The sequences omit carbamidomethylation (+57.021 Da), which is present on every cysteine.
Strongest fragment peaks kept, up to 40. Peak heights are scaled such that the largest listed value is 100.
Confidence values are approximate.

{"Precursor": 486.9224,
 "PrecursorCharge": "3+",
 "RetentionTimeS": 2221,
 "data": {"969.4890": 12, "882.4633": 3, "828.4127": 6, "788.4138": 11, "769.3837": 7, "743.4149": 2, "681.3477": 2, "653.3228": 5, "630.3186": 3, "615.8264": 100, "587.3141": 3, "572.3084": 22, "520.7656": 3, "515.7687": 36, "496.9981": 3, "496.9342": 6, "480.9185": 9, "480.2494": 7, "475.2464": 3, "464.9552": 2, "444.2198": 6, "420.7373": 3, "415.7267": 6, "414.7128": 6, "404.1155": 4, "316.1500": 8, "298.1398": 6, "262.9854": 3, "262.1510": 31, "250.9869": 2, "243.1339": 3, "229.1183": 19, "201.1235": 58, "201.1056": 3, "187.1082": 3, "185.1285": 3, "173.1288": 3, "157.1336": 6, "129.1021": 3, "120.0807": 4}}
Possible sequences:
- N[Deamidated]LSIAESRPLDSR, 99%
Modified residues: deamidation on N1; Calculated mass: 1457.7474 Da; Mass error: -1.4 ppm
Annotation: internal-IA-CO 157.1336 | internal-IA 185.1285 | a2 201.1235 | b2 229.1183 | y2 262.1510 | b3-H2O 298.1398 | b3 316.1500 | y7(2+) 415.7267 | internal-AESR 444.2198 | y8(2+) 480.2494 | precursor-H2O(3+) 480.9185 | y9(2+) 515.7687 | y10(2+) 572.3084 | y5 587.3141 | y11(2+) 615.8264 | y6 743.4149

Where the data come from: Species of origin: Homo sapiens. Enzyme: trypsin. The data were collected using HCD fragmentation.